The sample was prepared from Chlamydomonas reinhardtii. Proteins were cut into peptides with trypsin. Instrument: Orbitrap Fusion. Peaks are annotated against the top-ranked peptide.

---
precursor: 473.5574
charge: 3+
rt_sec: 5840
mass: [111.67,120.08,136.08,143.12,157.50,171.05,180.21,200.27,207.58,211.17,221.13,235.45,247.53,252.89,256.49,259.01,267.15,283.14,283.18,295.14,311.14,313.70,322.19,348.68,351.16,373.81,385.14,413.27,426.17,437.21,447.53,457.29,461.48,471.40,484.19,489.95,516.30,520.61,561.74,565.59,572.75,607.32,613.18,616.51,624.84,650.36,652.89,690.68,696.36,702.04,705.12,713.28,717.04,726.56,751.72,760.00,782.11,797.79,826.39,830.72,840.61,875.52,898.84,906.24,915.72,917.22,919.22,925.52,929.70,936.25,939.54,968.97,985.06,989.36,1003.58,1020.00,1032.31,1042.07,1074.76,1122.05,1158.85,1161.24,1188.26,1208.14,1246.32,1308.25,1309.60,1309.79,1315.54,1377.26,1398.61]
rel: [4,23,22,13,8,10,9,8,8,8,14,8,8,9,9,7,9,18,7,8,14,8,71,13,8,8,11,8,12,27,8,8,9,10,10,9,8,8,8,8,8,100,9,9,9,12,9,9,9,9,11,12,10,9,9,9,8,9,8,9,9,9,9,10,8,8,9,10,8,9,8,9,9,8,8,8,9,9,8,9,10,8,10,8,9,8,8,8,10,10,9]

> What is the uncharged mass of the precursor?
The calculation (m/z − 1.00728) × 3 returns 1417.650 Da.

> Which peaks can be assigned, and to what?
y2 322.19, y3 437.21, y5 607.32, b2 311.14, b3 426.17, b6 713.28, a2 283.14, imm(F) 120.08, imm(Y) 136.08

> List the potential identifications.
#1 YFDADTVGLDFR (firm, 99%)

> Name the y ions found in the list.
y2, y3 and y5.

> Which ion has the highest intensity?
m/z 607.32 = y5; the last 5 residues (GLDFR), charge 1+.